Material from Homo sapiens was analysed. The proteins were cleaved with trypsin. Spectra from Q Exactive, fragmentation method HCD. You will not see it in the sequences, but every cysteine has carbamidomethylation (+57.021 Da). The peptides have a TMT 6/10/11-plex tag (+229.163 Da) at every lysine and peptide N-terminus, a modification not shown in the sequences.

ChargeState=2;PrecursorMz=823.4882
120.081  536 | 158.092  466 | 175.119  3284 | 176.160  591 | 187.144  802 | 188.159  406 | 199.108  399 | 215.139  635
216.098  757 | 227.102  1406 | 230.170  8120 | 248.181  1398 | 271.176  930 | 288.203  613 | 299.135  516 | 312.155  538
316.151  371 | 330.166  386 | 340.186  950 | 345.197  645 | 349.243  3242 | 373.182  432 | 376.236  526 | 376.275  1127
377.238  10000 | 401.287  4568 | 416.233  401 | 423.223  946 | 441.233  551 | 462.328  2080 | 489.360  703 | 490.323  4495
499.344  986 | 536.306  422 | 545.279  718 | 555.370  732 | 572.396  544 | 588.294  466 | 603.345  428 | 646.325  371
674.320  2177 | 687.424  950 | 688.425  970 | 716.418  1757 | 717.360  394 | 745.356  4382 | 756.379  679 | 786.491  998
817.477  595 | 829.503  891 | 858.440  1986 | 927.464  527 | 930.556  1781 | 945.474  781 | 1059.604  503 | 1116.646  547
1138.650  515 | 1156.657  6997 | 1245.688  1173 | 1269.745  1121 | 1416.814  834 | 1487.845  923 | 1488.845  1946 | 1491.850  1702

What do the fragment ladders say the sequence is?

For the precursor at m/z 823.4882 in charge state 2+, the neutral mass is 1644.962 Da.

y series, reading in from the C-terminus, initial value water plus a proton (19.018):
y1 175.119: +156.101 = R
y2 288.203: +113.084 = L/I
y3 401.287: +113.084 = L/I
y5 603.345: +202.058 = a gap (could be A + M, or D + S, in either order)
y7 817.477: +214.132 = a gap (could be L/I + T, in either order)
y9 1059.604: +242.127 = a gap (could be E + L/I, in either order)
y10 1156.657: +97.053 = P
y11 1269.745: +113.088 = L/I
Subtracting the last y ion from MH+: 376.22 = F with the terminal +229.16

b series, read from the N-terminus, beginning at a proton (1.007):
b1 377.238: +376.231 = F with the terminal +229.16
b2 490.323: +113.085 = L/I
b4 716.418: +226.095 = a gap (could be E + P, in either order)
b5 829.503: +113.085 = L/I
b6 930.556: +101.053 = T
b? 1245.688: +315.132 = a gap (could be E + W, in either order)
Remaining mass between the last b ion and MH+ - H2O: 382.27 = an unresolved gap

Across the two ladders, b 716.418 to the complement of y 1059.604: 129.05 = E
Across the two ladders, b 930.556 to the complement of y 603.345: 113.08 = L/I

These steps get as far as FLPELTL(202.058 Da)LLR, leaving the gaps open. L stands for leucine or isoleucine, which have the same mass.

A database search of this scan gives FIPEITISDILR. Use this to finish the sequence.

The gap of 202.058 is SD, calculated 202.059.
Calculated mass 1644.965 Da; observed 1644.962 Da.

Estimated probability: 0.99
Peak assignments: y1 at 175.119, y2 at 288.203, y3 at 401.287, y5 at 603.345, y7 at 817.477, y9 at 1059.604, y10 at 1156.657, y11 at 1269.745, b1 at 377.238, b2 at 490.323, b4 at 716.418, b5 at 829.503, b6 at 930.556, b9 at 1245.688, y1-NH3 at 158.092, y2-NH3 at 271.176, y10-H2O at 1138.650, a1 at 349.243, a2 at 462.328, a4 at 688.425, int(IT-CO) at 187.144, int(PE-CO) at 199.108, int(IT) at 215.139, int(PE) at 227.102, int(ISD) at 316.151, int(IPE) at 340.186, int(PEIT) at 441.233, immonium F at 120.081, whole tag at 230.170